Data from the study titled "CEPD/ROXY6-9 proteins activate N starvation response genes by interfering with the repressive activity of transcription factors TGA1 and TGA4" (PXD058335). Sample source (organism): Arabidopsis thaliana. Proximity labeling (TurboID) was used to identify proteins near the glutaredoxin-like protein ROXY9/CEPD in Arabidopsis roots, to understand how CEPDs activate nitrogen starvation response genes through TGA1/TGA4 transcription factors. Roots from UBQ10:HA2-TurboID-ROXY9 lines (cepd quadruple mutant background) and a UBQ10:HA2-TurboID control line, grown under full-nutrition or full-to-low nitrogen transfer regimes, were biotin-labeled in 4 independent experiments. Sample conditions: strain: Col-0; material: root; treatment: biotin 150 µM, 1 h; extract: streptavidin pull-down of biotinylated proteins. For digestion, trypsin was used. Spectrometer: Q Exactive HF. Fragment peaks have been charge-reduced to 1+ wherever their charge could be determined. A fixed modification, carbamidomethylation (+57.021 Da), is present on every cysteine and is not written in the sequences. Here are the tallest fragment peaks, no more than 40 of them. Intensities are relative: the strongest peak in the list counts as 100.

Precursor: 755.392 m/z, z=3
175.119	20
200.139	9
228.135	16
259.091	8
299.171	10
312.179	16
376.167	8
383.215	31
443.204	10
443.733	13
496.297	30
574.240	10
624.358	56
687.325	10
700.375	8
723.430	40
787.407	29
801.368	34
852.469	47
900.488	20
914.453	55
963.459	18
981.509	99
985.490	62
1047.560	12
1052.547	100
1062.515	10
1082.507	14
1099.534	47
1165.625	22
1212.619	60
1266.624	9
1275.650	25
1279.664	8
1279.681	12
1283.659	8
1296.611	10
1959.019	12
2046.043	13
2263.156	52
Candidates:
* AFSHMLNLANLAEEVQIAHR (confident, 99%)
PTMs: none; Share of listed intensity explained: 80%; Cleavages seen: 18 of 19; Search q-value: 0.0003
Labelled peaks:
175.119 y(1)
200.139 int LN-CO
228.135 int LN
259.091 int EE
299.171 int NLA
312.179 y(2)
383.215 y(3)
443.204 b(4)
496.297 y(4)
574.240 b(5)
624.358 y(5)
687.325 b(6)
723.430 y(6)
801.368 b(7)
852.469 y(7)
914.453 b(8)
981.509 y(8)
985.490 b(9)
1052.547 y(9)
1082.507 b(10)-NH3
1099.534 b(10)
1165.625 y(10)
1212.619 b(11)
1266.624 b(12)-NH3
1279.681 y(11)
1283.659 b(12)
1959.019 y(17)
2046.043 y(18)